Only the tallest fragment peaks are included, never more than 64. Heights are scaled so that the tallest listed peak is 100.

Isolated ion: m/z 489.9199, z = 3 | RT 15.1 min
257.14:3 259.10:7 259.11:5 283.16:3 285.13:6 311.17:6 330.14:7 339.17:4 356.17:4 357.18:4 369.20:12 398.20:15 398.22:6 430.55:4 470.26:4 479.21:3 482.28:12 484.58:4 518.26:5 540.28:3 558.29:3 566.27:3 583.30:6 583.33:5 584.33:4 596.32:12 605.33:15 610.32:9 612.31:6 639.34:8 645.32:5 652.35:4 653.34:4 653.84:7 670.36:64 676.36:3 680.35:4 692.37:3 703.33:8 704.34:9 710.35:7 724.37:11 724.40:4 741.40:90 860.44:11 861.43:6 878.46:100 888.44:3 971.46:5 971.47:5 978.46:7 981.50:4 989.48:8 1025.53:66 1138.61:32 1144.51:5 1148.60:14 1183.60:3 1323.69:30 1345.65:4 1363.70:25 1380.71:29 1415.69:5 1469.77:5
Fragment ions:
  878.46 y7
  741.40 y6
  1025.53 y8
  670.36 y5
  1138.61 y9
  1323.69 y11
  1380.71 y12
  1363.70 y12-NH3
  605.33 y10 2+
  596.32 y10-H2O 2+
  369.20 y2
  482.28 y3
  860.44 y7-H2O
  724.37 y6-NH3
  653.84 y11-NH3 2+
  259.10 b3
  330.14 b4
  285.13 internal FH
  398.22 internal LFH
  861.43 y7-NH3
  583.33 y4
  653.34 y5-NH3
  652.35 y5-H2O
  356.17 internal FHA
  283.16 y4-H2O 2+
  257.14 internal FH-CO
Rank 1: SGNALFHASTLH(cam)R, 0.75
Neutral mass: 1466.738 Da

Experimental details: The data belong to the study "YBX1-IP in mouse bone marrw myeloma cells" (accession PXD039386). Material from Mus musculus was analysed. Cell lysis, YBX1 immunoprecipitation, SDS-PAGE, in-gel reduction (DTT), alkylation (iodoacetamide) and trypsin digestion, peptide extraction with acetonitrile/formic acid; LC-MS/MS on Q Exactive HF. The digestion used trypsin. The mass spectrometer used was Q Exactive HF, with CID as the fragmentation method.